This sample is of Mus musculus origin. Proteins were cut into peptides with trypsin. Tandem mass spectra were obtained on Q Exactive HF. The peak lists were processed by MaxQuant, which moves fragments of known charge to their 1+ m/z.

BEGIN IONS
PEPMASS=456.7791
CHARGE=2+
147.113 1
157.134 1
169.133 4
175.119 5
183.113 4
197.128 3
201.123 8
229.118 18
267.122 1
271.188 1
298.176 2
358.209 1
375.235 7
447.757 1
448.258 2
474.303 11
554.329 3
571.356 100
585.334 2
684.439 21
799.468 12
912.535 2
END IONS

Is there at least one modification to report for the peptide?
No modification to report.

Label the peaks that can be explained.
169.133 -> internal PV-CO; 175.119 -> y1; 197.128 -> internal PV; 201.123 -> a2; 229.118 -> b2; 298.176 -> internal PVT; 358.209 -> y3-NH3; 375.235 -> y3; 474.303 -> y4; 554.329 -> y5-NH3; 571.356 -> y5; 684.439 -> y6; 799.468 -> y7

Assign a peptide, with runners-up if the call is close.
LDLPVTVR (0.99)